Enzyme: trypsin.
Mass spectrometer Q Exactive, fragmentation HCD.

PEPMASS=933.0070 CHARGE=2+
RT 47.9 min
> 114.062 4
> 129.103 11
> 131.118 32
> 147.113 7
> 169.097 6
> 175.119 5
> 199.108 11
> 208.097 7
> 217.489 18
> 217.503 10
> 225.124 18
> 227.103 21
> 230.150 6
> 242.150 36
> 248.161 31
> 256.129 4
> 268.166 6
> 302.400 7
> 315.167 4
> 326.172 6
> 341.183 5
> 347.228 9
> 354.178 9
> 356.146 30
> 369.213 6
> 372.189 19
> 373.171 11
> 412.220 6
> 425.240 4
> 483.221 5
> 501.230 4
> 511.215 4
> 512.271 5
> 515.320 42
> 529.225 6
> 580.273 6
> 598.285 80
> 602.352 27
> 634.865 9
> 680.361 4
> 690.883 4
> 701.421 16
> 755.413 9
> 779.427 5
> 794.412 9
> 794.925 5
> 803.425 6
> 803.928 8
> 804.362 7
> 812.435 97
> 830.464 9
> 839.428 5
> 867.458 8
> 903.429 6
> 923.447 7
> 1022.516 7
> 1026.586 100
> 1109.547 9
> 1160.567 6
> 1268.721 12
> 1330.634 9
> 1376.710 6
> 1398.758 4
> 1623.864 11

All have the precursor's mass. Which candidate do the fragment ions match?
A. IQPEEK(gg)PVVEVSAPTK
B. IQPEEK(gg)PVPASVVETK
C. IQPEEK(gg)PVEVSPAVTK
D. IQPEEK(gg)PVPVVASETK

C

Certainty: 99%
Peak annotations: 147.113 y_1; 248.161 y_2; 347.228 y_3; 515.320 y_5; 602.352 y_6; 701.421 y_7; 830.464 y_8; 1026.586 y_10; 1268.721 y_11; 634.865 y_11^2; 1623.864 y_14; 812.435 y_14^2; 242.150 b_2; 839.428 b_6; 129.103 y_1-H2O; 230.150 y_2-H2O; 803.425 y_14-H2O^2; 803.928 y_14-NH3^2; 867.458 y_15-H2O^2; 225.124 b_2-NH3; 169.097 int PA; 199.108 int PE-CO; 227.103 int PE; 256.129 int SPA; 268.166 int PAV; 326.172 int PVE; 354.178 int EK(gg)-H2O; 356.146 int PEE; 369.213 int PAVT; 372.189 int EK(gg); 425.240 int PVEV; 483.221 int EEK(gg)-H2O; 501.230 int EEK(gg); 512.271 int PVEVS; 598.285 int PEEK(gg)